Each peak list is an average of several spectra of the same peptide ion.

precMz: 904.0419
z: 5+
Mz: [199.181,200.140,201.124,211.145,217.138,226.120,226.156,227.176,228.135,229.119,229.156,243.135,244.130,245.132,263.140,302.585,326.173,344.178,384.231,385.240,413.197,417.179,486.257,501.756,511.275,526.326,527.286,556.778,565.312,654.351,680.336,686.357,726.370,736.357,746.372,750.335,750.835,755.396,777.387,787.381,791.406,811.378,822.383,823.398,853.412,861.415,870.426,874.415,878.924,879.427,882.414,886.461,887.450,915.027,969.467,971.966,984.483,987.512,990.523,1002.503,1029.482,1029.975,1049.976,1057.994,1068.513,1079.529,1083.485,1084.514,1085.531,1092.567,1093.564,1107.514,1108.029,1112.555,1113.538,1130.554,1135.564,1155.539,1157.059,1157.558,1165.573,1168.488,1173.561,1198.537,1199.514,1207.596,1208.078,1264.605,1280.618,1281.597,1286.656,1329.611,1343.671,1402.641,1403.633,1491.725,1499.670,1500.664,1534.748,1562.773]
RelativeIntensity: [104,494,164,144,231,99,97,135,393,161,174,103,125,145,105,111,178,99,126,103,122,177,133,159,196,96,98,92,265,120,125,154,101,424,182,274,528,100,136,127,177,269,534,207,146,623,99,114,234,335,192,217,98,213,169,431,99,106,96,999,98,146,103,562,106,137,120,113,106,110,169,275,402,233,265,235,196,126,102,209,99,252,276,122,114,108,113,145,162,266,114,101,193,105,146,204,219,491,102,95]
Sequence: PLGNN[+0.9840]SWTLEPAPAPKEDALTVVGDWLGDARENDVFEHAGAR (prob. 0.50); PLGN[+0.9840]NSWTLEPAPAPKEDALTVVGDWLGDARENDVFEHAGAR (prob. 0.40)
From protein: Fe(3+) dicitrate transport protein FecA (fecA, P13036); Species: Escherichia coli
Assigned peaks, assuming the first:
* 211.145 = b2
* 263.140 = y7 3+
* 326.173 = internal TLE-H2O
* 344.178 = internal TLE
* 511.275 = y5
* 654.351 = internal PKEDAL
* 736.357 = y13 2+
* 787.381 = y7
* 822.383 = y15 2+
* 870.426 = y16-NH3 2+
* 878.924 = y16 2+
* 879.427 = y16 2+ isotope
* 886.461 = y8
* 887.450 = y8 isotope
* 971.966 = y17 2+
* 984.483 = b9
* 1029.482 = y18 2+
* 1029.975 = y18 2+ isotope
* 1057.994 = y19 2+
* 1085.531 = a10
* 1093.564 = b21-H2O 2+
* 1107.514 = y20 2+
* 1108.029 = y20 2+ isotope
* 1113.538 = b10
* 1157.059 = y21 2+
* 1157.558 = y21 2+ isotope
* 1207.596 = y22 2+
* 1208.078 = y22 2+ isotope
* 1264.605 = b12-NH3
* 1281.597 = b12

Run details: Species: Escherichia coli. Fragmentation was done with HCD.